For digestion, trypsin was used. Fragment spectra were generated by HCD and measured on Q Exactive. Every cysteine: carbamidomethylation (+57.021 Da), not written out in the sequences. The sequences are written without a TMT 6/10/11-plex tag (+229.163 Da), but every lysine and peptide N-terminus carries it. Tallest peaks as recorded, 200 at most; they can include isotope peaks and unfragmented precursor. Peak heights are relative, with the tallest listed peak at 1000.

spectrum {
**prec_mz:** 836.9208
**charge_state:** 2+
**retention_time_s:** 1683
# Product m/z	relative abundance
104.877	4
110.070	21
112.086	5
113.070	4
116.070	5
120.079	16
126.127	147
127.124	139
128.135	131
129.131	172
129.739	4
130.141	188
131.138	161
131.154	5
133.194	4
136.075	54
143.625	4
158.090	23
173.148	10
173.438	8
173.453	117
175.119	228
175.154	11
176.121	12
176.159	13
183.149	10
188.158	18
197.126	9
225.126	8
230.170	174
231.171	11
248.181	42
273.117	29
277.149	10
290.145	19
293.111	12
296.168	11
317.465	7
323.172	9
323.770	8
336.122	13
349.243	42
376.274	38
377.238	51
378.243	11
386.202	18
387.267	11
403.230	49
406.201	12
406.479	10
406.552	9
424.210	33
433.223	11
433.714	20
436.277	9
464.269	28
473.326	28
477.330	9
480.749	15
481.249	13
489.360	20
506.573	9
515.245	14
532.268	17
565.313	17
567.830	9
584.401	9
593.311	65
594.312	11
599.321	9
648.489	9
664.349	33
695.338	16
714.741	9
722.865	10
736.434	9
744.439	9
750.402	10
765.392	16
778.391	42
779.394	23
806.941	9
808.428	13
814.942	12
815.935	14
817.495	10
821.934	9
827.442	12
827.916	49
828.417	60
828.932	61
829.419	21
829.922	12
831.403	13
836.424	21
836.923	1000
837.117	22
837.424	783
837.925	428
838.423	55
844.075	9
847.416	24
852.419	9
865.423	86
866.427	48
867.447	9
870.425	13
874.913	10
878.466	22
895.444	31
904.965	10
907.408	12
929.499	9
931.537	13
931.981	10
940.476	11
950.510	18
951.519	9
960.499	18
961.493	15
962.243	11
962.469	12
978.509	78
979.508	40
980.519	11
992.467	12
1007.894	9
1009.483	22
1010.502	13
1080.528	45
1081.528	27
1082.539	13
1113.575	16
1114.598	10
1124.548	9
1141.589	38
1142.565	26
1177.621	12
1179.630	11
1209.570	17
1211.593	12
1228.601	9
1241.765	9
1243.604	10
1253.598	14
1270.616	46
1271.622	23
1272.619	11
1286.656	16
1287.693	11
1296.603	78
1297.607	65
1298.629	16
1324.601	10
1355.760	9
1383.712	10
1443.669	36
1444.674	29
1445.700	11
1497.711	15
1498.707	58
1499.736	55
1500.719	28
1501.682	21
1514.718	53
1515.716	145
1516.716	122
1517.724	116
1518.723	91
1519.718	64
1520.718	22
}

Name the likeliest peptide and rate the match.
FSEANSLYELDR (prob. 99%)

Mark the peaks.
836.923 -> parent++, 837.424 -> a6, 175.119 -> y1, 130.141 -> reporter, 230.170 -> whole tag, 129.131 -> reporter, 131.138 -> reporter, 126.127 -> reporter, 127.124 -> reporter, 128.135 -> reporter, 865.423 -> b6, 978.509 -> b7, 1296.603 -> y11, 593.311 -> b3, 1297.607 -> y11 isotope, 828.417 -> parent-NH3++, 1498.707 -> b11, 838.423 -> a6 isotope, 136.075 -> Y immonium, 377.238 -> b1, 827.916 -> parent-H2O++, 403.230 -> y3, 866.427 -> b6 isotope, 1270.616 -> b9, 1080.528 -> y9, 349.243 -> a1, 778.391 -> b5, 979.508 -> b7 isotope, 664.349 -> b4, 895.444 -> y7, 273.117 -> y2-NH3, 464.269 -> b2, 1081.528 -> y9 isotope, 847.416 -> b6-H2O, 779.394 -> b5 isotope, 158.090 -> y1-NH3, 1271.622 -> b9 isotope, 1009.483 -> y8, 290.145 -> y2, 386.202 -> y3-NH3, 960.499 -> b7-H2O, 950.510 -> a7, 1209.570 -> y10, 565.313 -> a3, 532.268 -> y4, 695.338 -> y5, 120.079 -> F immonium, 515.245 -> y4-NH3, 1253.598 -> b9-NH3, 808.428 -> y6, 1082.539 -> y9 2nd isotope, 992.467 -> y8-NH3, 293.111 -> internal YE, 176.121 -> y1 isotope, 594.312 -> b3 isotope, 980.519 -> b7 2nd isotope, 378.243 -> b1 isotope, 1272.619 -> b9 2nd isotope, 231.171 -> whole tag isotope, 1383.712 -> b10, 1124.548 -> b8-NH3, 436.277 -> a2, 951.519 -> a7 isotope, 112.086 -> R-NH3 immonium

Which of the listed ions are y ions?
y1, y2, y3, y4, y5, y6, y7, y8, y9, y10 and y11.

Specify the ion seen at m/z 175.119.
The m/z 175.119 peak is y1, meaning the last residue (R), charge 1+.

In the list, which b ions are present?
b1, b2, b3, b4, b5, b6, b7, b9, b10 and b11.